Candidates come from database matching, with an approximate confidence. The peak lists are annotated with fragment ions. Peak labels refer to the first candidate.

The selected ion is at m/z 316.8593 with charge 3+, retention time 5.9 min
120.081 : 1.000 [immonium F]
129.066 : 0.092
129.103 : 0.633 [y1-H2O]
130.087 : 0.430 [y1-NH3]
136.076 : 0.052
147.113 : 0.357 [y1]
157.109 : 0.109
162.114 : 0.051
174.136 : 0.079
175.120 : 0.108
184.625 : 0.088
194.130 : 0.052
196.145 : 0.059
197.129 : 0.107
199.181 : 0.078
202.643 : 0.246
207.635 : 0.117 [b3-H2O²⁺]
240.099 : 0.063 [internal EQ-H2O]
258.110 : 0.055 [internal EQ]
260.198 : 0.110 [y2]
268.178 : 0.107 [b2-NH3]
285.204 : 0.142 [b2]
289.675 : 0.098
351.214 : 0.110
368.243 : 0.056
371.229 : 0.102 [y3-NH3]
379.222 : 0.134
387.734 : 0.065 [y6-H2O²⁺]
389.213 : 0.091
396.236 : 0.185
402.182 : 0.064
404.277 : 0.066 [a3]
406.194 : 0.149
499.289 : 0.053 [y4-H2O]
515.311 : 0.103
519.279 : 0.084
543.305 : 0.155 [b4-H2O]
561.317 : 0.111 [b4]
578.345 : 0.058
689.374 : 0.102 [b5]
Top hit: RKFEQLK
Certainty: almost certain
Not ruled out: none close
Mods: none
Mass error: +0.9 ppm
Cleavages seen: 4 of 6
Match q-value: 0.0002
Species: Homo sapiens
Observed mass: 947.556 Da

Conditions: The sample was taken from Homo sapiens. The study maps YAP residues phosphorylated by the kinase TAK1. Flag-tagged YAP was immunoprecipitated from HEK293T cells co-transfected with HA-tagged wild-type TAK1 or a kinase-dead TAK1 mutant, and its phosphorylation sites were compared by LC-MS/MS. Recorded for this sample: strain: HEK293T; material: cells; genotype: Flag-YAP with HA-TAK1 kinase-dead overexpression; extract: anti-Flag immunoprecipitate (YAP). The digesting enzyme was trypsin. The instrument in this experiment was LTQ Orbitrap Elite; ions were fragmented by HCD.